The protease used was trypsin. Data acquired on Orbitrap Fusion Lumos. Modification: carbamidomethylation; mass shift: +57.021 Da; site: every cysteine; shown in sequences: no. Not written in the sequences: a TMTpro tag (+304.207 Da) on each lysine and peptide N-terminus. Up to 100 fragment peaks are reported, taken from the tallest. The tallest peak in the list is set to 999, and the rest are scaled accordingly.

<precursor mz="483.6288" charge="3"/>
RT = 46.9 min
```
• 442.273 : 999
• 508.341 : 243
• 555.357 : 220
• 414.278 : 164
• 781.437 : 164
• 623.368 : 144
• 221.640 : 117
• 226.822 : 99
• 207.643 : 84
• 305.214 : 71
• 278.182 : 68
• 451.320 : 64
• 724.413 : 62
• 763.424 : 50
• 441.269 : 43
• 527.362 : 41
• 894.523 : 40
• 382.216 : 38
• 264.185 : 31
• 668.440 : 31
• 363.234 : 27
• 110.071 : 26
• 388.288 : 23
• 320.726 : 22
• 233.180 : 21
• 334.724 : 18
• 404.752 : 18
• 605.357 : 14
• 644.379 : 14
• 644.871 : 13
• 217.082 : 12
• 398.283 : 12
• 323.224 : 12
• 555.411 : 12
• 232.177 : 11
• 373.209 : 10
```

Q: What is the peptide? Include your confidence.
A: HILGTDGK [confident, 99%]

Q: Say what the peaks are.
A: y1 (451.320), y2 (508.341), y3 (623.368), y4 (724.413), y5 (781.437), y6 (894.523), b1 (442.273), b1++ (221.640), b2 (555.357), b2++ (278.182), b3 (668.440), b3++ (334.724), b4++ (363.234), y3-H2O (605.357), y5-H2O (763.424), y5-H2O++ (382.216), b5-H2O++ (404.752), a1 (414.278), a2 (527.362), internal TD (217.082), imm. H (110.071), intact tag (305.214)

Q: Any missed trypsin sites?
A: No, none.

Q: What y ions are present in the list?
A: y1, y2, y3, y4, y5 and y6.